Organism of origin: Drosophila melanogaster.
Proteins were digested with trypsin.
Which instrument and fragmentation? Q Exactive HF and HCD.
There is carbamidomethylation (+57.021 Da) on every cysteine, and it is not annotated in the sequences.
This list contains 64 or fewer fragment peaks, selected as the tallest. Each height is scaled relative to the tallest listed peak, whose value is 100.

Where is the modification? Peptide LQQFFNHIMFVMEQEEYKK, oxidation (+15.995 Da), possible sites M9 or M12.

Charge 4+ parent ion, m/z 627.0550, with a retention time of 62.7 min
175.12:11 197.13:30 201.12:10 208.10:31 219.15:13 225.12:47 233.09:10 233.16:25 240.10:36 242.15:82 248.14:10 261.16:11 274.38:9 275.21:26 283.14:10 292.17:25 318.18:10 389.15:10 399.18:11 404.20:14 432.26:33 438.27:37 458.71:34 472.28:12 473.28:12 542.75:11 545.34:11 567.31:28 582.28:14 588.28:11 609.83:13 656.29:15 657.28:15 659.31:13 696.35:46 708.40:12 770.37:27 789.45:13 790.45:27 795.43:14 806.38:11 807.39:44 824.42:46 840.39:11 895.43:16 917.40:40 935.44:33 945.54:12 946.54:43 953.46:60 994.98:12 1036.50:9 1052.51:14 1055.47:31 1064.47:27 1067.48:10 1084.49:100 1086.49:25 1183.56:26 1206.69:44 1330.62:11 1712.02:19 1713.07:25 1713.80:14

The evidence from b9²⁺ at 588.28, y8 at 1084.49 and y9 at 1183.56 fits M9 and not M12. Modification site M9, peptide LQQFFNHIM(+15.99)FVMEQEEYKK.

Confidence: 99%
Assignments: b2-NH3 at 225.12 | b2 at 242.15 | y2 at 275.21 | internal YK at 292.17 | internal MEQ at 389.15 | y6-NH3²⁺ at 404.20 | y3 at 438.27 | y8²⁺ at 542.75 | y4 at 567.31 | b9²⁺ at 588.28 | y5 at 696.35 | y6-NH3 at 807.39 | y6 at 824.42 | y7-H2O at 935.44 | y7 at 953.46 | y15²⁺ at 994.98 | y8-NH3 at 1067.48 | y8 at 1084.49 | y9 at 1183.56 | y10 at 1330.62